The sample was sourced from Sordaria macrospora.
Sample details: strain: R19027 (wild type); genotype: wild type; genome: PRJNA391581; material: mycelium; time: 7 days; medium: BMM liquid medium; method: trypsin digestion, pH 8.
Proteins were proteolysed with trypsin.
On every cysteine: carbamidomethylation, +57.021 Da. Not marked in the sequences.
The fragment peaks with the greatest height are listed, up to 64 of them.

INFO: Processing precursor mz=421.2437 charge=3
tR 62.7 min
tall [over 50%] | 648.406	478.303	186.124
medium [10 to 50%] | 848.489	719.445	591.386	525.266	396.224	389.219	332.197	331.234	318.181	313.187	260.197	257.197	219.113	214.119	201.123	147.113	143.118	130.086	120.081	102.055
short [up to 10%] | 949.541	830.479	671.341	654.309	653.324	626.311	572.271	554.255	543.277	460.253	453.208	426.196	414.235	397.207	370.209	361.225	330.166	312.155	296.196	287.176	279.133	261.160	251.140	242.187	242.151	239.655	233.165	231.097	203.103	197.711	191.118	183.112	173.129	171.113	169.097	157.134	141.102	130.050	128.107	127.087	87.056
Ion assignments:
y1: 147.113
y2: 260.197
y3: 331.234
y4: 478.303
y4++: 239.655
y5: 591.386
y5++: 296.196
y6: 648.406
y7: 719.445
y8: 848.489
y9: 949.541
b2: 214.119
b3: 313.187
b4: 414.235
b5: 543.277
b7: 671.341
y1-NH3: 130.086
y2-H2O: 242.187
y8-H2O: 830.479
b4-H2O: 396.224
b4-NH3: 397.207
b5-H2O: 525.266
b7-H2O: 653.324
b7-NH3: 654.309
a1: 87.056
a2: 186.124
int GL-CO: 143.118
int GL: 171.113
int VT-CO: 173.129
int VT-H2O: 183.112
int FA-CO: 191.118
int VT: 201.123
int TE-CO: 203.103
int FA: 219.113
int TE: 231.097
int LF-CO: 233.165
int AGL: 242.151
int LF: 261.160
int VTE-H2O: 312.155
int GLF: 318.181
int VTE: 330.166
int LFA: 332.197
int AGLF: 389.219
imm(E): 102.055
imm(F): 120.081
Peptide call: NVVTEAGLFAIK [99%]
Mods: none
Elemental formula: C58H96N14O17
Theoretical neutral mass: 1260.7078 Da
Mass error: +1.2 ppm
Intensity explained: 90%
Cleavages seen: 10 of 11
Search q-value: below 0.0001
Protein: AAA+ ATPase domain-containing protein (SMACR_00315, A0A8S9A1C7)
Taxon: Sordaria macrospora
Neutral mass: 1260.709 Da